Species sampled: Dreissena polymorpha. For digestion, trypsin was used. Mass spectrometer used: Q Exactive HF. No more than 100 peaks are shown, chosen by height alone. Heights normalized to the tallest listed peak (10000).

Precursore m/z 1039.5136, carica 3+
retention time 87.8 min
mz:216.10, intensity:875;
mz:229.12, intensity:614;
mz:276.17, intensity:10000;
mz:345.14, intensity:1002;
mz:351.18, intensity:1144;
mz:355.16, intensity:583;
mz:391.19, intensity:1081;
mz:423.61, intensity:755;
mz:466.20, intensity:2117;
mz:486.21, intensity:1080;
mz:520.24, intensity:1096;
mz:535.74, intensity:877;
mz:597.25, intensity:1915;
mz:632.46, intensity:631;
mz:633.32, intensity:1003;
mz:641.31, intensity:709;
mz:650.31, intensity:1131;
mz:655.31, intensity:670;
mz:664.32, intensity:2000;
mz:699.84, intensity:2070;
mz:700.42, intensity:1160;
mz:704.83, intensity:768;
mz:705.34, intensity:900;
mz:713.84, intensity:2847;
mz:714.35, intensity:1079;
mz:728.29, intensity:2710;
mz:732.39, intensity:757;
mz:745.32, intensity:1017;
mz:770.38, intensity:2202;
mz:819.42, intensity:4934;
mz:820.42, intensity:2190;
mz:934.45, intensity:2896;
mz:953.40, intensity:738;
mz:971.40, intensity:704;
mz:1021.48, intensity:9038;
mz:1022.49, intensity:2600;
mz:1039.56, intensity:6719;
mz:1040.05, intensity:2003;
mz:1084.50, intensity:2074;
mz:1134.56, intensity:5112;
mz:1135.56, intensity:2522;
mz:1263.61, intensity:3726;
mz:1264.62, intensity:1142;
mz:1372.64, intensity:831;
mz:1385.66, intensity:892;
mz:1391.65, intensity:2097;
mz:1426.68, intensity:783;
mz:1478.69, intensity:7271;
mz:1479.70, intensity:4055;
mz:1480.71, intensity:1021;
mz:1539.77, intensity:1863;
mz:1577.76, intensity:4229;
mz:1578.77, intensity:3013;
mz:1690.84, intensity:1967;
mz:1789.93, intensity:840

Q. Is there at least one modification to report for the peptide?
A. No reportable modification.

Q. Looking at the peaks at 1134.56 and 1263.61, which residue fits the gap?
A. The difference is 129.05, which corresponds to glutamate (E), residue mass 129.04.

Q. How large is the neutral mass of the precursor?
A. 3115.519 Da, i.e. (m/z − 1.00728) × 3.

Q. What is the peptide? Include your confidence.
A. HGGVDMMKDIGSVVIVSQEISDSVIEDTR [very strong, 99%]

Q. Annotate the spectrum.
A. 276.17: y2 +TR; 391.19: y3 +D; 520.24: y4 +E; 633.32: y5 +I; 732.39: y6 +V; 819.42: y7 +S; 934.45: y8 +D; 1021.48: y9 +S; 1134.56: y10 +I; 1263.61: y11 +E; 1391.65: y12 +Q; 1478.69: y13 +S; 1577.76: y14 +V; 1690.84: y15 +I; 1789.93: y16 +V; 351.18: b4; 466.20: b5 +D; 597.25: b6 +M; 728.29: b7 +M; 971.40: b9 +KD; 486.21: b9++; 1084.50: b10 +I; 664.32: b13++ +GSV; 1426.68: b14 +V; 713.84: b14++; 1539.77: b15 +I; 770.38: b15++; 953.40: b9-H2O; 655.31: b13-H2O++; 704.83: b14-H2O++; 216.10: int(SQ); 229.12: int(DI); 345.14: int(SQE); 714.35: b14++ M+1; 820.42: y7 M+1; 1022.49: y9 M+1; 1135.56: y10 M+1; 1479.70: y13 M+1; 1578.77: y14 M+1

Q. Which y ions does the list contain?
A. y2, y3, y4, y5, y6, y7, y8, y9, y10, y11, y12, y13, y14, y15 and y16.

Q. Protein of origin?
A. FAS1 domain-containing protein (DPMN_084567, A0A9D3YET0), residues 258 to 286.

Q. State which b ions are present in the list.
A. b4, b5, b6, b7, b9, b10, b13, b14 and b15.